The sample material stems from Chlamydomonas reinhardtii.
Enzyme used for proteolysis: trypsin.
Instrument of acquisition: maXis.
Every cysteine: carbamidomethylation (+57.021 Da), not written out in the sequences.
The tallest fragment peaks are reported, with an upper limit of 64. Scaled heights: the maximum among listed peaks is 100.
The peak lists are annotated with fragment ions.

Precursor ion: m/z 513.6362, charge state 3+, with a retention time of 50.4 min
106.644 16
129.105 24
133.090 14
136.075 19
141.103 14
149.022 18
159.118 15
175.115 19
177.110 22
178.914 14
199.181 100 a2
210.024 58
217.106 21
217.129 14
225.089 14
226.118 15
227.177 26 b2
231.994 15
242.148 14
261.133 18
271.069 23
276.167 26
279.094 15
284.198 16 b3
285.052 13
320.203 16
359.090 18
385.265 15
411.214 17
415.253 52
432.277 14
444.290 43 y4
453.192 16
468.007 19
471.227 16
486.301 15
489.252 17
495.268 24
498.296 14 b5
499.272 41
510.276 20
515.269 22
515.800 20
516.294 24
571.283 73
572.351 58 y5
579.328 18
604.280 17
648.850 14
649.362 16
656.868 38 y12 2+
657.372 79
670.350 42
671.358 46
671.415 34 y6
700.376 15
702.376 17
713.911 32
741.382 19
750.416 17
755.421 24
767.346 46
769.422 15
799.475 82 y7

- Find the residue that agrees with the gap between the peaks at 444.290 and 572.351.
  The residue matching the gap of 128.061 is glutamine (Q), residue mass 128.059.

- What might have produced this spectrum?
  LLGVDNKQVQGVIR
Estimated confidence: 99%

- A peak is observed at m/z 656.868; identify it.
  The peak at m/z 656.868 belongs to y12 2+, i.e. the last 12 residues (GVDNKQVQGVIR), charge 2+.

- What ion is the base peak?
  It is a2 at m/z 199.181: the first 2 residues (LL), charge 1+, minus CO.

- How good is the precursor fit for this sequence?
  The m/z calculates to 513.6386, so the error is -4.7 ppm.

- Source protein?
  Uncharacterized protein (CHLRE_05g242400v5, A8I547), residues 115 to 128.